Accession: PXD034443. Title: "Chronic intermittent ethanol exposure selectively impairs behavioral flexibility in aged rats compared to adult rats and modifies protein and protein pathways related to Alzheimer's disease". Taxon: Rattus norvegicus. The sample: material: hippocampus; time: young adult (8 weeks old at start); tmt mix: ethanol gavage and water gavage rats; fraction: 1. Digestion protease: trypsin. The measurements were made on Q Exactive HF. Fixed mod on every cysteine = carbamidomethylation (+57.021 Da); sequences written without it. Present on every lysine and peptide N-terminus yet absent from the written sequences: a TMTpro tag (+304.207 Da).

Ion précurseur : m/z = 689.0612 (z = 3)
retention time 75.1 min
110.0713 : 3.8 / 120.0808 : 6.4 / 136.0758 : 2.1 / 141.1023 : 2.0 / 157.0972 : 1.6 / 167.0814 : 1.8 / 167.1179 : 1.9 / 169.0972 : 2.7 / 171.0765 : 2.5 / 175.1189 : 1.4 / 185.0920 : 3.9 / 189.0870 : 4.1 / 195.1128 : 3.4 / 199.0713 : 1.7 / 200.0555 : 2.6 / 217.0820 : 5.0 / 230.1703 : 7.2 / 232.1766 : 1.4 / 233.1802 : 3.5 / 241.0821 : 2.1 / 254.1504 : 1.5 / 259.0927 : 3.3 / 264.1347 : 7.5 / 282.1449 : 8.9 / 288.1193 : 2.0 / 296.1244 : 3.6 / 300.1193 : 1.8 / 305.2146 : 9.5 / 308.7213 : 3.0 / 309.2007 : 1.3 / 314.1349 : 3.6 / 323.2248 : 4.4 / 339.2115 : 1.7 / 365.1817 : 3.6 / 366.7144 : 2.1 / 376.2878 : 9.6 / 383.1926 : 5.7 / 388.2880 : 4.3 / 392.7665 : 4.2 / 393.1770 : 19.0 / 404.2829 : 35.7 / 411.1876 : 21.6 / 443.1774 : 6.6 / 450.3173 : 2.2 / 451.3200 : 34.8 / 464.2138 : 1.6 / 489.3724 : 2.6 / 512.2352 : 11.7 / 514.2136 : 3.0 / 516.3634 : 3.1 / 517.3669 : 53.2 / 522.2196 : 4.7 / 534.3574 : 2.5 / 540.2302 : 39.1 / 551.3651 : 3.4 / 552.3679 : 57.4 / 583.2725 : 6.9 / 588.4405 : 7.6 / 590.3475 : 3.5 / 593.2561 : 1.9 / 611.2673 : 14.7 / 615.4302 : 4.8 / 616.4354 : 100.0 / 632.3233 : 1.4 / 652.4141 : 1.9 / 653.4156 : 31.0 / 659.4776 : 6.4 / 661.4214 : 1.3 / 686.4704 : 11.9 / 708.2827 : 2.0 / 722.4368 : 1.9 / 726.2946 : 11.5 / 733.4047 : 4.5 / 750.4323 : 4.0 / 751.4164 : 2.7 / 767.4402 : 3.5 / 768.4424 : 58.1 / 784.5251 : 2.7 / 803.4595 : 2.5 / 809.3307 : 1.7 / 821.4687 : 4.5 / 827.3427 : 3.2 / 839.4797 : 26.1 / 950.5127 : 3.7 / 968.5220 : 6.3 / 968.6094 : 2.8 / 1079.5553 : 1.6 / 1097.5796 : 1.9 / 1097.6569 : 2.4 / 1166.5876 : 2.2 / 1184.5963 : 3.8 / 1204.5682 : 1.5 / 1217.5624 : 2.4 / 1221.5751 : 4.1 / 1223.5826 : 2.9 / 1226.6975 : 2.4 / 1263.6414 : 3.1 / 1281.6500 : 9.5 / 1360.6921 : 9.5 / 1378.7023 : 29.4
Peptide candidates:
  VLVAPPSEEAN(deam)TTK: 99%
Precursor mass error: +0.9 ppm
Observed mass: 2064.162 Da
Order taken from the database: none
Interpreted peaks: 616.4354 b3, 768.4424 y4, 552.3679 y2, 517.3669 b2, 540.2302 internal PPSEE, 404.2829 b1, 451.3200 y1, 653.4156 y3, 1378.7023 y10, 839.4797 y5, 411.1876 internal PPSE, 611.2673 internal PPSEEA, 376.2878 a1, 305.2146 whole tag, 1360.6921 y10-H2O, 1281.6500 y9, 282.1449 internal PPS, 588.4405 a3, 264.1347 internal PPS-H2O, 443.1774 internal PSEE, 968.5220 y6, 217.0820 internal SE, 821.4687 y5-H2O, 189.0870 internal SE-CO, 750.4323 y4-H2O, 185.0920 internal PS, 1184.5963 y8, 950.5127 y6-H2O, 314.1349 internal PSE, 296.1244 internal PSE-H2O, 195.1128 internal PP, 259.0927 internal EE, 1263.6414 y9-H2O, 514.2136 internal PSEEA, 968.6094 b7, 751.4164 y4-NH3, 784.5251 b5, 169.0972 internal AP, 489.3724 a2, 534.3574 y2-H2O, 1226.6975 b9, 1097.6569 b8, 1166.5876 y8-H2O, 241.0821 internal EE-H2O, 141.1023 internal AP-CO, 288.1193 internal AN(deam)T, 167.1179 internal PP-CO, 167.0814 internal PS-H2O, 199.0713 internal SE-H2O, 1079.5553 y7-H2O, 157.0972 internal PS-CO, 632.3233 y9-H2O²⁺